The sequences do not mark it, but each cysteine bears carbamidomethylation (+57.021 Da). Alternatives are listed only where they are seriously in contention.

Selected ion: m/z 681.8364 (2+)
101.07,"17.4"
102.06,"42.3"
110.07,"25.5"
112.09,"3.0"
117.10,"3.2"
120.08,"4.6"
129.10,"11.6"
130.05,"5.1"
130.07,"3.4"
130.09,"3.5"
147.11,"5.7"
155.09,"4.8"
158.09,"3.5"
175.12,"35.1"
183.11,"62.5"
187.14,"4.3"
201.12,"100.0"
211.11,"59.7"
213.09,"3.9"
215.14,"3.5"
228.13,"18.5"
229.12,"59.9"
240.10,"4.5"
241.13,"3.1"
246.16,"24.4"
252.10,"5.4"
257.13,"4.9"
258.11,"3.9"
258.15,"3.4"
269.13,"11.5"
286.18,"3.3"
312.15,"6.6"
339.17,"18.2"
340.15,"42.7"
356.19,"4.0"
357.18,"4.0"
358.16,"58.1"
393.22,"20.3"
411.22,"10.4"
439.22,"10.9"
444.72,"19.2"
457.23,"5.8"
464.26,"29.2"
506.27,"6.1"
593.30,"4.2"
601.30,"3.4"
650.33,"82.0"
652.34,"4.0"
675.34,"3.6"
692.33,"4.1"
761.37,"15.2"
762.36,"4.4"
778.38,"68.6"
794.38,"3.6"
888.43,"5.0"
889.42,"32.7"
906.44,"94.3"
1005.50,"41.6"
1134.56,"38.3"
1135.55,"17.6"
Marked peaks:
y1: 175.12
y2: 246.16
y3: 393.22
y4: 464.26
y5: 593.30
y6: 650.33
y7: 778.38
y8: 906.44
y9: 1005.50
y10: 1134.56
b2: 229.12
b3: 358.16
b4: 457.23
y1-17: 158.09
y7-17: 761.37
y8-18: 888.43
y8-17: 889.42
y8-18(2+): 444.72
b2-18: 211.11
b3-18: 340.15
b4-18: 439.22
a1: 102.06
a2: 201.12
int(VQ): 228.13
int(GEA-18): 240.10
int(QQ): 257.13
int(GEA): 258.11
int(EVQ-18): 339.17
int(VQQ): 356.19
int(EVQ): 357.18
immonium Q: 101.07
immonium R-17: 112.09
immonium F: 120.08
Best match: EVEVQQGEAFAR
ID confidence: secure
Chemical formula: C58H91N17O21 | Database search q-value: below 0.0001 | Source protein: UDP-3-O-acyl-N-acetylglucosamine deacetylase (lpxC, A1BAK6) | Residues whose order the peaks leave open: E1-V2

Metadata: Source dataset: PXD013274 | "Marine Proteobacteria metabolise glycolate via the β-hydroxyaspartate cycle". The sample was sourced from Paracoccus denitrificans PD1222. Sample details: strain: PD1222; material: cells; time: mid-exponential phase; extract: SDS lysate, tryptic peptides (SP3). The proteins had been digested by trypsin. Analysis was carried out on Q Exactive.